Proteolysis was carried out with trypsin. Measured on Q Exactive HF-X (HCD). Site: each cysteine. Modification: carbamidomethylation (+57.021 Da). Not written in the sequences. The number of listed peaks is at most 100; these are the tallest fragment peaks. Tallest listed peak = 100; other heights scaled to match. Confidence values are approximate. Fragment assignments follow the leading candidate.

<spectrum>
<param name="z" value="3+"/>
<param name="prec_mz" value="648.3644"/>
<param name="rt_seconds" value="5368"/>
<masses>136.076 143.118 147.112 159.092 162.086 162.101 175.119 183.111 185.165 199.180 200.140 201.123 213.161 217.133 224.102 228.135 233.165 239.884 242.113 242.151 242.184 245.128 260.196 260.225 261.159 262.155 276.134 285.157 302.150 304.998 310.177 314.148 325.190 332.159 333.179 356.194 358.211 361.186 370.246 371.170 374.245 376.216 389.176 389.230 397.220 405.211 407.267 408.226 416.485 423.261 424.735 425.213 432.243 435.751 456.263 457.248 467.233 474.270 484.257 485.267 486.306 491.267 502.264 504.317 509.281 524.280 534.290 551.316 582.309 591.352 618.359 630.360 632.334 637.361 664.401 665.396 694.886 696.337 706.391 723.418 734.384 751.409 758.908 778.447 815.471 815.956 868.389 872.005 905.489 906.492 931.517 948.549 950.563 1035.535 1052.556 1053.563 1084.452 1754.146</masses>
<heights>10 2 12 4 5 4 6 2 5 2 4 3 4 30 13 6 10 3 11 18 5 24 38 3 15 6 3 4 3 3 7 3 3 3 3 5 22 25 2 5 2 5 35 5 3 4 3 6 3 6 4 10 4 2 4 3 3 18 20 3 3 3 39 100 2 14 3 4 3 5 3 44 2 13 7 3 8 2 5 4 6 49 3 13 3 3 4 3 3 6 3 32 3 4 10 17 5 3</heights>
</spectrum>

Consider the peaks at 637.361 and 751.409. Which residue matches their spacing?
That is a gap of 114.048, so it matches asparagine (N) (residue mass 114.043).

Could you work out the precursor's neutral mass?
It is 1942.071 Da, since (m/z − 1.00728) × 3 gives that value.

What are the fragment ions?
y1 +K = 147.112, y2 +Y = 310.177, y3 +L = 423.261, y4 +Q = 551.316, y5 +I = 664.401, y6 +N = 778.447, y8 +GL = 948.549, b4 = 425.213, b5 +V = 524.280, b6 +L = 637.361, b7 +N = 751.409, b8^2 +P = 424.735, b10 +FG = 1052.556, y4-NH3 = 534.290, y8-NH3 = 931.517, b7-NH3 = 734.384, b10-NH3 = 1035.535, a4 = 397.220, a7 = 723.418, internal-GLN = 285.157, internal-PFG = 302.150, internal-NIQ = 356.194, internal-QLY = 405.211, imm. Y = 136.076

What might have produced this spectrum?
SSLHVLNPFGLNIQLYK
Probability: 0.99

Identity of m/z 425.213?
The peak at m/z 425.213 belongs to b4, i.e. the first 4 residues (SSLH), charge 1+.